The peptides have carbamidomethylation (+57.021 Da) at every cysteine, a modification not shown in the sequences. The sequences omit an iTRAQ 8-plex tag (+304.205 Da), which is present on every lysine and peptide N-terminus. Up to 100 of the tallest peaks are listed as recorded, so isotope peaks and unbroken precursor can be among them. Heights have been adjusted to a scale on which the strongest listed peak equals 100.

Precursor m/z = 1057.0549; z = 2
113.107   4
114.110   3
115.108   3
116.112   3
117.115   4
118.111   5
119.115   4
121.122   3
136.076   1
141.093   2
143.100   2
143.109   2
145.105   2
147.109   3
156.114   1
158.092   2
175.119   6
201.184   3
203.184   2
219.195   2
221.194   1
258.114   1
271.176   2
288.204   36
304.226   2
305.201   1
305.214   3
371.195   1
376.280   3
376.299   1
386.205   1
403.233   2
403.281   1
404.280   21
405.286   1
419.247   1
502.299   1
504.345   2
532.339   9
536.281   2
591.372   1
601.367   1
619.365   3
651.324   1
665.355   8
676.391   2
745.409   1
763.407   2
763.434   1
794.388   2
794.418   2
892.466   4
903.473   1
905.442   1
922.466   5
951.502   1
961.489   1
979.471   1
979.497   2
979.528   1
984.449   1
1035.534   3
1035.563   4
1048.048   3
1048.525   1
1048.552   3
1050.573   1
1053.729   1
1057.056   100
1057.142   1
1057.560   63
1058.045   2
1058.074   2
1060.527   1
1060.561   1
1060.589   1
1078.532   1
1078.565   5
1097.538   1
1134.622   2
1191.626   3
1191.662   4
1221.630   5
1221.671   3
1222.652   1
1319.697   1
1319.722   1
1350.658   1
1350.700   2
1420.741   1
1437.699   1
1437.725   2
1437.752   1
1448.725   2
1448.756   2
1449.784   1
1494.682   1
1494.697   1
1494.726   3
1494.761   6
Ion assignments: y1 +R 175.119; y2 +L 288.204; y3 +D 403.233; y4 +V 502.299; y5 +Y 665.355; y6 +E 794.418; y7 +Q 922.466; y8 +I 1035.534; y9 +V 1134.622; y10 +S 1221.630; y11 +E 1350.700; y12 +S 1437.725; y13 +G 1494.726; b1 +V 404.280; b2 +Q 532.339; b3 +S 619.365; b4 +G 676.391; b5 +S 763.434; b6 +E 892.466; b7 +S 979.497; b8 +V 1078.565; b9 +I 1191.662; b10 +Q 1319.722; b11 +E 1448.756; y1-NH3 158.092; y2-NH3 271.176; y3-NH3 386.205; y7-NH3 905.442; b3-H2O 601.367; b5-H2O 745.409; b7-H2O 961.489; b8-H2O 1060.561; a1 376.280; a2 504.345; a3 591.372; a7 951.502; a8 1050.573; precursor-H2O²⁺ 1048.048; precursor-NH3²⁺ 1048.525; precursor²⁺ 1057.056; internal IQE 371.195; immonium Y 136.076; intact tag 305.214; reporter ion 113.107; reporter ion 114.110; reporter ion 115.108; reporter ion 116.112; reporter ion 117.115; reporter ion 118.111; reporter ion 119.115; reporter ion 121.122; b1 iso1 405.286; precursor-H2O²⁺ iso1 1048.552; precursor²⁺ iso1 1057.560
Proposed peptide: VQSGSESVIQEYVDLR - very strong, 99%
Monoisotopic mass: 2112.1006 Da | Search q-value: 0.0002 | Protein match: Plectin (Plec, Q9QXS1) | Residues: 1450-1465 | Organism: Mus musculus

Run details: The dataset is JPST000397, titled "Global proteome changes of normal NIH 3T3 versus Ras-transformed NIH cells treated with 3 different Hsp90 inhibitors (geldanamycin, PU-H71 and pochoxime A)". The sample was taken from Mus musculus. Experimental condition: material: cultured fibroblast cells; time: 24 h treatment; medium: DMEM with 10% fetal bovine serum; mixed in run: normal NIH-3T3 and Ras-transformed NIH-3T3 cells treated with vehicle (DMSO), geldanamycin, PU-H71 or pochoxime A. Protease for the digest: trypsin. MS instrument: TripleTOF 5600.